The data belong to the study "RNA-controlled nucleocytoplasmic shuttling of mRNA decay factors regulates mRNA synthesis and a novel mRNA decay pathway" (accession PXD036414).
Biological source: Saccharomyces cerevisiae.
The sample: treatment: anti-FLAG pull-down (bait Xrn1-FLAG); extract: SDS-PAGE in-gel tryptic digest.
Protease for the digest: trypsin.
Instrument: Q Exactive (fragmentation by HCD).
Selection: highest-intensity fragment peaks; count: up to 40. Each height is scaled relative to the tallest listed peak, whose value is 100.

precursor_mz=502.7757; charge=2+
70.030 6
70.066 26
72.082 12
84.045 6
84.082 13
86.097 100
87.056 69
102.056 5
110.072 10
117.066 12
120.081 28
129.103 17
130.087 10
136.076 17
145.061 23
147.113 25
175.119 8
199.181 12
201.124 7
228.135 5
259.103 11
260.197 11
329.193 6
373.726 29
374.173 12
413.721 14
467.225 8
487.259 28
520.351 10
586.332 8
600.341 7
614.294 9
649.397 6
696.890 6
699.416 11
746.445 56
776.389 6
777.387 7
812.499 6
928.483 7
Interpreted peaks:
147.113,y1 +K
260.197,y2 +I
520.351,y4 +FL
649.397,y5 +E
746.445,y6 +P
373.726,y6++
145.061,b2 +SG
259.103,b3 +N
129.103,y1-H2O
130.087,y1-NH3
117.066,a2
374.173,int. PEF
487.259,int. PEFL
600.341,int. PEFLI
70.066,imm(P)
84.045,imm(E-H2O)
84.082,imm(K-NH3)
86.097,imm(L/I)
87.056,imm(N)
102.056,imm(E)
120.081,imm(F)
Candidates, best first:
#1 SGNPEFLIK - 99%
Elemental formula: C46H73N11O14; Calculated mass: 1003.5338 Da; Precursor error: +3.0 ppm; Intensity explained: 75%; Cleavages seen: 6 of 8; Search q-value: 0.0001; Neutral mass: 1003.537 Da; Order not fixed by the main ion series: S1-G2, F6-L7
Probably co-isolated: LNETVHILVGTPGR, 3+, precursor 502.62. Ions: y1 175.119, b2 228.135, y3 329.193, y6 586.332, y7 699.416, y8 812.499